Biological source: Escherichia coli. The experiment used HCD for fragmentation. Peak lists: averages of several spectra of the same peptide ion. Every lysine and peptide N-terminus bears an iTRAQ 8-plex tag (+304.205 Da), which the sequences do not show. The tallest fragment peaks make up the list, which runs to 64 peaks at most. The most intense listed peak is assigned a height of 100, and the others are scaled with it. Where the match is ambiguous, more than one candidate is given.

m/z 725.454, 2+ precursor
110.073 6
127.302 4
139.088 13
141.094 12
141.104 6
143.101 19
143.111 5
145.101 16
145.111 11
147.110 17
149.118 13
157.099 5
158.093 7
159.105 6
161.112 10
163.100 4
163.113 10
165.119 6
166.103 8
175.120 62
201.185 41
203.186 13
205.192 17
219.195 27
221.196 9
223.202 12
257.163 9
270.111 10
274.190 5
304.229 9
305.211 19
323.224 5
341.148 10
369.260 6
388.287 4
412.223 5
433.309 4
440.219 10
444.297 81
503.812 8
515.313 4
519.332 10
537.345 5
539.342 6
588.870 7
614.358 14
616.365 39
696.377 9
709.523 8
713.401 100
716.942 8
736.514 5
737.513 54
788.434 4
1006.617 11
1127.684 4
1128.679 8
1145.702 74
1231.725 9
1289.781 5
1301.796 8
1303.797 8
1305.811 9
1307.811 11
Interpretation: KPGDAVVR [99%]
Modified residues: only the fixed ones
Elemental formula: C50[13C]14H112N18[15N]2O17
Calculated monoisotopic mass: 1448.8925 Da
Cleavages seen: 5 of 7
Source protein: Dihydrolipoyllysine-residue succinyltransferase component of 2-oxoglutarate dehydrogenase complex (sucB, P0AFG6)
Protein positions: 26-33
Taxon: Escherichia coli
Residues the ladder does not order: P2-D4
Matched peaks:
- 175.12: y1
- 274.19: y2
- 444.30: y4
- 713.40: y7
- 737.51: b1
- 1006.62: b4
- 503.81: b4²⁺
- 539.34: b5²⁺
- 588.87: b6²⁺
- 158.09: y1-NH3
- 257.16: y2-NH3
- 696.38: y7-NH3
- 709.52: a1
- 716.94: parent-NH3²⁺
- 270.11: int(PGD)
- 341.15: int(PGDA)
- 440.22: int(PGDAV)
- 305.21: cleaved tag